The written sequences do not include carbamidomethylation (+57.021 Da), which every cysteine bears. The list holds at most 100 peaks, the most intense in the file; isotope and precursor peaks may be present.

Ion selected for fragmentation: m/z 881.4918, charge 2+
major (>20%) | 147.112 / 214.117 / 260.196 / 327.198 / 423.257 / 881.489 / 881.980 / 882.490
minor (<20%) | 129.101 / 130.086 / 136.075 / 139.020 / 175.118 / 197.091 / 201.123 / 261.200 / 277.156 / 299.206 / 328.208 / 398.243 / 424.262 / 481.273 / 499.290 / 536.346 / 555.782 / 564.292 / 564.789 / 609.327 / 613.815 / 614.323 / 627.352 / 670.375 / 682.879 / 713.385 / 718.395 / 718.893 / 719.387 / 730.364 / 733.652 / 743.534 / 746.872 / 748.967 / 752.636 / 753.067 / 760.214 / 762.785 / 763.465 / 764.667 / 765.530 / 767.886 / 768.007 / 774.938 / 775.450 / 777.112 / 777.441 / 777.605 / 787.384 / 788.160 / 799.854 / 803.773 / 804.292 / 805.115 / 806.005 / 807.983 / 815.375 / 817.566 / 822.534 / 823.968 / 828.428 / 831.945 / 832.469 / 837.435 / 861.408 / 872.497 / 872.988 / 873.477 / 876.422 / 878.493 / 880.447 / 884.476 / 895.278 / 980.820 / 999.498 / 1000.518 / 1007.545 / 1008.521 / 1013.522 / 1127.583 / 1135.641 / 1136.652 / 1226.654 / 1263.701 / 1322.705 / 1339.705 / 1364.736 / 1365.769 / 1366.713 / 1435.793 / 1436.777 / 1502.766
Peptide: VNIATQKQ(+0.98)DQVLYLK
Estimated confidence: 99%
Modifications: deamidation on Q8
Elemental formula: C79H132N20O25
Mass error: +1.0 ppm
Share of listed intensity explained: 61%
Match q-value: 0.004
Species: Bacillus subtilis
Observed mass: 1760.969 Da
Order taken from the database: none
What each peak is: y1 (147.112); y2 (260.196); y3 (423.257); y4 (536.346); y6 (763.465); y7 (878.493); y8 (1007.545); y9 (1135.641); y10 (1263.701); y11 (1364.736); y11^2 (682.879); y12 (1435.793); y12^2 (718.395); y13^2 (774.938); y14^2 (831.945); b2 (214.117); b3 (327.198); b4 (398.243); b5 (499.290); b6 (627.352); b8 (884.476); b9 (999.498); b10 (1127.583); b10^2 (564.292); b11 (1226.654); b11^2 (613.815); b12 (1339.705); b12^2 (670.375); b13 (1502.766); y1-H2O (129.101); y1-NH3 (130.086); b2-NH3 (197.091); b5-H2O (481.273); b6-H2O (609.327); b10-NH3^2 (555.782); b12-NH3 (1322.705); a3 (299.206); precursor-H2O^2 (872.497); precursor-NH3^2 (872.988); precursor^2 (881.489); int. LY (277.156); Y immonium (136.075); y2 13C (261.200); y3 13C (424.262); b10^2 13C (564.789); b11^2 13C (614.323); y12^2 13C (718.893); y9 13C (1136.652)

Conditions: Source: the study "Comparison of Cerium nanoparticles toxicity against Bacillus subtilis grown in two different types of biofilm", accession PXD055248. The biological source of the sample is Bacillus subtilis. Sample details: strain: NCIB3610. Peptides were generated by digestion with trypsin. MS used: Q Exactive.